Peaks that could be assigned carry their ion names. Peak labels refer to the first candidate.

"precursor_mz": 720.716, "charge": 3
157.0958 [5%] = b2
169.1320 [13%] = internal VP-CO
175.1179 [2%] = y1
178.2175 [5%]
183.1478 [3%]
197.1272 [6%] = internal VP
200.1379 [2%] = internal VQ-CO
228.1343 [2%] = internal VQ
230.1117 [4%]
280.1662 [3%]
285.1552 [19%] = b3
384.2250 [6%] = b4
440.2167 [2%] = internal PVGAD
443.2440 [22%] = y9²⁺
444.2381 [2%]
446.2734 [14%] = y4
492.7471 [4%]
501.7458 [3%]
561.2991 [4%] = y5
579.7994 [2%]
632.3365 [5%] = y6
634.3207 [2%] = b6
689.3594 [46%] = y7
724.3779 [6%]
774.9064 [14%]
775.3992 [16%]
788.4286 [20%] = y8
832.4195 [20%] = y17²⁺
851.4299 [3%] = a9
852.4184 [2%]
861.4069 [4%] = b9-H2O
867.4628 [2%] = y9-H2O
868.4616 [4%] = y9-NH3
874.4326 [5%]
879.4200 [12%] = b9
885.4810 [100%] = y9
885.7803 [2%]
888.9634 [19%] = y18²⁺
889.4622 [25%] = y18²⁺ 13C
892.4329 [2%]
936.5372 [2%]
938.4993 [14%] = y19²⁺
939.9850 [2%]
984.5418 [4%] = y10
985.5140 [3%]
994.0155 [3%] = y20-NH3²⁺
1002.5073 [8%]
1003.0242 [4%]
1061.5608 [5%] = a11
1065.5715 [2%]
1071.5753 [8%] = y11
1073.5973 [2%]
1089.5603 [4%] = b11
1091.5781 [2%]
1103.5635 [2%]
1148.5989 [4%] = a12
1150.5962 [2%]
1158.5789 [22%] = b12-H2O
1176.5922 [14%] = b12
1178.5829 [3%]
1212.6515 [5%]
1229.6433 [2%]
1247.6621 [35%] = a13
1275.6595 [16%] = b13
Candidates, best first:
  GVQVLDTGSPISVPVGADTLGR plus a sodium ion in place of a proton (+21.982 Da), site not determined (probable)
Protein: ATP synthase subunit beta, chloroplastic (atpB, M9PRR3)
Protein positions: 71-92

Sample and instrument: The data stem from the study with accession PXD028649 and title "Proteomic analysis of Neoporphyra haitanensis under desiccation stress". Organism(s): Pyropia haitanensis. Freeze-dried thalli lysed in SDT buffer, acetone-precipitated, trypsin-digested, desalted; peptides fractionated and analysed by nano-LC (Easy-nLC 1200, PepMap C18) MS/MS on an Orbitrap Fusion Lumos; label-free quantification. Sample details: material: thalli; treatment: hydrated (control). The protein sample was treated with trypsin for digestion. Fragmentation was carried out by HCD, with Orbitrap Fusion Lumos as the instrument.